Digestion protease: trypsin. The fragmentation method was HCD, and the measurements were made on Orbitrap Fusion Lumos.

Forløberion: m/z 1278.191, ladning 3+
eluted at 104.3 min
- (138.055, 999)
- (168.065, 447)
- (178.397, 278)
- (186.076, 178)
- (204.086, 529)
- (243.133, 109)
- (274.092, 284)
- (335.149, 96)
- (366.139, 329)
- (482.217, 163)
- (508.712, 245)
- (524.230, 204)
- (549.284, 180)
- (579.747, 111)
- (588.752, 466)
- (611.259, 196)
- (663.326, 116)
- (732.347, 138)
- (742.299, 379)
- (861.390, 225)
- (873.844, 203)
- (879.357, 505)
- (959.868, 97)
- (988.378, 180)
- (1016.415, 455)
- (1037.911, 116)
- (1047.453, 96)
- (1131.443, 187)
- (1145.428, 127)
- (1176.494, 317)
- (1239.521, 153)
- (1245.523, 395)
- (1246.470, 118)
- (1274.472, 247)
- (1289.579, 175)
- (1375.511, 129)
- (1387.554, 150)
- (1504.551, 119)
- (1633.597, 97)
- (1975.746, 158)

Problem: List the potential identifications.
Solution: [TMTpro]-EDNS[Phospho]EGEEILEEVGGDLEEEDDHHMEFC[Carbamidomethyl]R
Probability: 0.99

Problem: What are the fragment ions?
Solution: internal-EI (243.133), y2 (335.149), y3 (482.217), y7^2+ (508.712), b2 (549.284), y4 (611.259), b3 (663.326), b4-H3PO4 (732.347), y5 (742.299), b5-H3PO4 (861.390), y13^2+ (873.844), y6 (879.357), y15^2+ (959.868), y16^2+ (988.378), y7 (1016.415), y17^2+ (1037.911), b7-H3PO4 (1047.453), y8 (1131.443), b7 (1145.428), b8-H3PO4 (1176.494), p-H3PO4^3+ (1245.523), y9 (1246.470), b8 (1274.472), b9-H3PO4 (1289.579), y10 (1375.511), b9 (1387.554), y11 (1504.551), y12 (1633.597), y16 (1975.746)

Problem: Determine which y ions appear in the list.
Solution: y2, y3, y4, y5, y6, y7, y8, y9, y10, y11, y12, y13, y15, y16 and y17.